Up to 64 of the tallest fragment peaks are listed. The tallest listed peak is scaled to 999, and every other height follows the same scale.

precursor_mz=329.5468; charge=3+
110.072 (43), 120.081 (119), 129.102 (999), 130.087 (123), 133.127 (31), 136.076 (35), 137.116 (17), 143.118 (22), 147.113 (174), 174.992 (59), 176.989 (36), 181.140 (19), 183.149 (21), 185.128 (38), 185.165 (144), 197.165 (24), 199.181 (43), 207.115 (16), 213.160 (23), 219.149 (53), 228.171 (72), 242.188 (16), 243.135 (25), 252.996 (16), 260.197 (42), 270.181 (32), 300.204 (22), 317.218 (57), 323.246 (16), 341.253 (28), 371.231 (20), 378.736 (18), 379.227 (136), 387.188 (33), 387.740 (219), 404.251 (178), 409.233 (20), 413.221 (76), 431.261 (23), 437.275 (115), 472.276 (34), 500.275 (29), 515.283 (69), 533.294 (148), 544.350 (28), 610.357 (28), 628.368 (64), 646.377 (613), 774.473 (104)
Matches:
* LVKLESGLK | 99%
PTMs: none | Chemical formula: C45H83N11O13 | Monoisotopic mass: 985.6172 Da | Precursor error: +1.4 ppm | Explained intensity: 79% | Cleavages seen: 8 of 8 | From protein: Hydroxyacylglutathione hydrolase, mitochondrial (HAGH, Q16775) | Location: 114-122 | Precursor neutral mass: 985.619 Da | Order not fixed by the main ion series: none
Peak labels: y1-H2O (129.102), y1-NH3 (130.087), y1 (147.113), a2 (185.165), b2 (213.160), int(VK) (228.171), y2-H2O (242.188), int(LE) (243.135), y2 (260.197), y3 (317.218), b3-H2O (323.246), b3 (341.253), int(KLE) (371.231), y7-H2O++ (378.736), y7-NH3++ (379.227), int(LESG) (387.188), y7++ (387.740), y4 (404.251), y8++ (437.275), y5-H2O (515.283), y5 (533.294), y6-H2O (628.368), y6 (646.377), y7 (774.473)

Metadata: Species sampled: Homo sapiens. Recorded for this sample: extract: whole proteome; method: triplex SILAC (light/medium/heavy), basic reversed-phase fractionation, Q Exactive; silac mix: light DMSO, medium lenalidomide 1 uM, heavy lenalidomide 10 uM; fraction: 09. Proteins were proteolysed with trypsin. Note that fragmentation was by HCD.